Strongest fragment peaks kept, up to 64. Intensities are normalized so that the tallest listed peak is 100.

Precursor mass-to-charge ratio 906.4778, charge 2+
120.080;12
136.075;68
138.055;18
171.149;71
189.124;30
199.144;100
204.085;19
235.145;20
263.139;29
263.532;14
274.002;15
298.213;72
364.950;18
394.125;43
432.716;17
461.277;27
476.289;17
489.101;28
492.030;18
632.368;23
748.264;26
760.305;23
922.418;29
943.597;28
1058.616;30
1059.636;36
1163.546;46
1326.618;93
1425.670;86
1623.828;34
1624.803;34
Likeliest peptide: VVVYLQKLDTAYDDLG [90%]
Modifications: none; Mass error: +3.2 ppm; Share of listed intensity explained: 49%; Cleavages seen: 6 of 15; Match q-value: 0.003; Species: Homo sapiens; Observed mass: 1810.941 Da; Stretches of unproven order: L5-L8, T10-D14, L15-G16
Identified fragments: 199.144 = b2, 298.213 = b3, 171.149 = a2, 136.075 = immonium Y, 394.125 = internal-YDD, 1623.828 = b14, 189.124 = y2, 1058.616 = b9, 263.139 = internal-VY, 943.597 = b8, 461.277 = b4, 235.145 = internal-VY-28

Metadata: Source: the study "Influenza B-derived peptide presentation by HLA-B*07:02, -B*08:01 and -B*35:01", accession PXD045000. Source organism: Homo sapiens. Sample conditions: strain: C1R.B*07:02; material: B-lymphoblastoid cells; genotype: transfected with HLA-B*07:02; treatment: uninfected; extract: HLA class I peptides immunopurified with W6/32 antibody; fraction: pool 8. The analysis was done without digesting the sample with a protease. Acquisition was done on Q Exactive.